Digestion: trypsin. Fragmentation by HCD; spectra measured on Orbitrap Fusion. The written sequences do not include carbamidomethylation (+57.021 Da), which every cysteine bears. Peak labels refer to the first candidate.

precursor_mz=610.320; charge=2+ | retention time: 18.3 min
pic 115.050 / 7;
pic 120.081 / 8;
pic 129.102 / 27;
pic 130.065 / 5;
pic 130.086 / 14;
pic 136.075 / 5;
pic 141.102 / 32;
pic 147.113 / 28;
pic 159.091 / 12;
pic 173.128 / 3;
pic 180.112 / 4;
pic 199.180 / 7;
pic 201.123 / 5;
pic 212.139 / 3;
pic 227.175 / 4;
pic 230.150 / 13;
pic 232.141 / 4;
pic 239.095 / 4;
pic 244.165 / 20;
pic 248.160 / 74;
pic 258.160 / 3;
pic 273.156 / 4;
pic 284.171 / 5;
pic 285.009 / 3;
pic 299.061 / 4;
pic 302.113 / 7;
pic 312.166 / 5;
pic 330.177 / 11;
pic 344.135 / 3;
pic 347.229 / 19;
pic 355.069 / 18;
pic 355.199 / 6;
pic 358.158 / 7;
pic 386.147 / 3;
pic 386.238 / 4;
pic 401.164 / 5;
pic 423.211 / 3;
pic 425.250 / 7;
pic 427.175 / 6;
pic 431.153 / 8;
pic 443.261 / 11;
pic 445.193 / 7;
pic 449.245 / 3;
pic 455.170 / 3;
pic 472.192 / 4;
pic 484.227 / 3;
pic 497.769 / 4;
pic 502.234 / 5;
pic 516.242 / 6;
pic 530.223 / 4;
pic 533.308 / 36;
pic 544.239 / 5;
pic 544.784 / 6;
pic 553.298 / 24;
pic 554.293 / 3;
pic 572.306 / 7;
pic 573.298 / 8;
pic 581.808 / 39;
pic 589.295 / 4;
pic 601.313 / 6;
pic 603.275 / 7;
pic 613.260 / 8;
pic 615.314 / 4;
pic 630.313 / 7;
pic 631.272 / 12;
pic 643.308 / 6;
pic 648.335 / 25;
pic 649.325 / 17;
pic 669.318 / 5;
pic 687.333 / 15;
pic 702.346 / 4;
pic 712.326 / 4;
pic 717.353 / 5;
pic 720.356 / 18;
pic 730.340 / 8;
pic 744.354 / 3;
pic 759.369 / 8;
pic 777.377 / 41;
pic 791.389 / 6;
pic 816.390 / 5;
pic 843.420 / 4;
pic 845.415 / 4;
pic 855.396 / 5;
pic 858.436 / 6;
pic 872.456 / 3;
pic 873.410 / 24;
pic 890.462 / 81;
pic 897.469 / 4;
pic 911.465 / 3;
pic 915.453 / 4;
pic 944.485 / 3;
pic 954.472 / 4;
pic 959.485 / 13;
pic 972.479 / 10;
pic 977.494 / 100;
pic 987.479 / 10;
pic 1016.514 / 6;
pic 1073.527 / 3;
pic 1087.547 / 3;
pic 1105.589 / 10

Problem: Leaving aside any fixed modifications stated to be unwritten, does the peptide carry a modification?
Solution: Reportable modification: yes; a diglycine remnant of ubiquitin on K1.

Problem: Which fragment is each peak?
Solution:
y1 +K: 147.113
y2 +T: 248.160
y3 +V: 347.229
y4 +W: 533.308
y5 +D: 648.335
y6 +E: 777.377
y7 +L: 890.462
y8 +S: 977.494
b2 +K(+114.04)S: 330.177
b3 +L: 443.261
b4 +E: 572.306
b5 +D: 687.333
b6 +W: 873.410
b7 +V: 972.479
b8 +T: 1073.527
y1-H2O: 129.102
y1-NH3: 130.086
y2-H2O: 230.150
y6-H2O: 759.369
y7-H2O: 872.456
y8-H2O: 959.485
b2-H2O: 312.166
b3-H2O: 425.250
b4-H2O: 554.293
b5-H2O: 669.318
b6-H2O: 855.396
b7-H2O: 954.472
a6: 845.415
a7: 944.485
parent-H2O++: 601.313
internal SL-CO: 173.128
internal SL: 201.123
internal DW: 302.113
internal LED: 358.158
internal EDW: 431.153
internal SLED: 445.193
internal EDWV: 530.223
internal LEDW: 544.239
imm W: 159.091

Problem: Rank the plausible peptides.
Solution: K(+114.04)SLEDWVTK
Chance of being right: 99%

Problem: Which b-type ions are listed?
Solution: b2, b3, b4, b5, b6, b7 and b8.

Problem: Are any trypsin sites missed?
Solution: Missed sites: 0.